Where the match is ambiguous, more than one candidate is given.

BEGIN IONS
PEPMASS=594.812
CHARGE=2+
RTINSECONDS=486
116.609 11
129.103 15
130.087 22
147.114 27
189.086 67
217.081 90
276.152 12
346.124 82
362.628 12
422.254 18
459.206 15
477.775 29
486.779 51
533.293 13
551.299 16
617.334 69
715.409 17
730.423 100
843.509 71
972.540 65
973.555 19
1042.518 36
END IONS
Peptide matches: {"SEELINRAEK": "99%"}
Molecular formula: C49H85N15O19; Bonds covered: 7 of 9; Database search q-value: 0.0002; Organism: Eubacterium maltosivorans; Precursor neutral mass: 1187.609 Da; Residues whose order the peaks leave open: N6-A8
Fragment annotation: 129.103 [y1-H2O]; 130.087 [y1-NH3]; 147.114 [y1]; 189.086 [a2]; 217.081 [b2]; 276.152 [y2]; 346.124 [b3]; 422.254 [y7++]; 459.206 [b4]; 477.775 [y8-H2O++]; 486.779 [y8++]; 551.299 [y9++]; 617.334 [y5]; 730.423 [y6]; 843.509 [y7]; 972.540 [y8]; 1042.518 [b9]

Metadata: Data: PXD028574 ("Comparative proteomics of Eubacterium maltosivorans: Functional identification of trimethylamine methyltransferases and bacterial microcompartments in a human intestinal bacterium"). The sample material stems from Eubacterium maltosivorans. The proteins underwent trypsin digestion. Recorded with HCD fragmentation (instrument: Orbitrap Exploris 480).